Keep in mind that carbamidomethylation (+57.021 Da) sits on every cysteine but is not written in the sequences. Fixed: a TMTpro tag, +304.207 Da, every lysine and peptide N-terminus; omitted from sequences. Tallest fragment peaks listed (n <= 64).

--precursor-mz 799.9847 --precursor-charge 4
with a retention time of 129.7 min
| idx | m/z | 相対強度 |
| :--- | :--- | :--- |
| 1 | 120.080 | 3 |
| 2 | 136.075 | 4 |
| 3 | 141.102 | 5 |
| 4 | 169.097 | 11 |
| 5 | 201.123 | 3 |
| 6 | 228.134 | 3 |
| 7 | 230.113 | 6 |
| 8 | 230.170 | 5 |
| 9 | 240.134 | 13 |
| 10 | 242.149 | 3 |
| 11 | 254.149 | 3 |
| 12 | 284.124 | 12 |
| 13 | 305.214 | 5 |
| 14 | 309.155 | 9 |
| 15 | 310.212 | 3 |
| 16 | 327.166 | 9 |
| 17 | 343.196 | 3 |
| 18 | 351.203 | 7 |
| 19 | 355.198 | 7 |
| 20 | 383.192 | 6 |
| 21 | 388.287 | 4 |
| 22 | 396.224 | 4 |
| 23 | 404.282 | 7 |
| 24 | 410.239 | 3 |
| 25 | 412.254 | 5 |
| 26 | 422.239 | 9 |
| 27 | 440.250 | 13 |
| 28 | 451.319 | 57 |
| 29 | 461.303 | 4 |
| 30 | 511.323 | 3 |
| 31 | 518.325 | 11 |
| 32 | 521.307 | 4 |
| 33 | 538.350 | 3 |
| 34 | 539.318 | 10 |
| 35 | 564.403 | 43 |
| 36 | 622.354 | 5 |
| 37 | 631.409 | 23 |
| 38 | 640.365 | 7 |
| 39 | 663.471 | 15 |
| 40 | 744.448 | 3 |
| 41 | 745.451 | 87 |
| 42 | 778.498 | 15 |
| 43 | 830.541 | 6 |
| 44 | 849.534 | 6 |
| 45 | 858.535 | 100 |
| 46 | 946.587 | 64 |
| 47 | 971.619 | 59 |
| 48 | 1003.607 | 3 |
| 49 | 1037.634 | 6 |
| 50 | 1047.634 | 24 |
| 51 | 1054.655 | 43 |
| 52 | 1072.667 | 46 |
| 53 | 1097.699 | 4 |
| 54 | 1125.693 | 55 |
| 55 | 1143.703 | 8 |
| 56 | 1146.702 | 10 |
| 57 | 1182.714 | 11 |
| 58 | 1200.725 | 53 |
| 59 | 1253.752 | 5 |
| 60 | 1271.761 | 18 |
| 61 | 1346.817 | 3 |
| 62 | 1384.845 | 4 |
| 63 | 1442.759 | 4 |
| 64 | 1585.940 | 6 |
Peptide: VGGINLLTAGALAGVPAASLVTPADVIK
Confidence: 99%
PTMs: only the fixed ones
Chemical formula: C133[13C]14H252N32[15N]4O41
Matched intensity: 89%
Backbone bonds with an ion: 22 of 27
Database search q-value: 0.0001
Protein's organism: Mus musculus
Order taken from the database: A13-V15, P16-A18, S19-L20
Explained peaks:
y1: 451.319
y2: 564.403
y3: 663.471
y4: 778.498
y5: 849.534
y6: 946.587
y7: 1047.634
y8: 1146.702
y10: 1346.817
y13: 1585.940
b1: 404.282
b2: 461.303
b3: 518.325
b4: 631.409
b5: 745.451
b6: 858.535
b7: 971.619
b8: 1072.667
b9: 1143.703
b10: 1200.725
b11: 1271.761
b12: 1384.845
b8-H2O: 1054.655
b9-H2O: 1125.693
b10-H2O: 1182.714
b11-H2O: 1253.752
a6: 830.541
int(PA-CO): 141.102
int(PA): 169.097
int(SL): 201.123
int(IN): 228.134
int(TAG): 230.113
int(PAA): 240.134
int(GAL): 242.149
int(GVP): 254.149
int(PAD): 284.124
int(PAAS): 327.166
int(LTAG): 343.196
int(PADV): 383.192
int(PAASL): 440.250
int(PAASLV): 539.318
cleaved tag: 305.214

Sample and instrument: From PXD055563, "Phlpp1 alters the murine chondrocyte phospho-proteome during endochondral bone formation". Taxon: Mus musculus. The sample: material: chondrocytes; extract: total protein (unenriched); fraction: 12. Protease used: trypsin. Spectra were acquired on Orbitrap Fusion Lumos.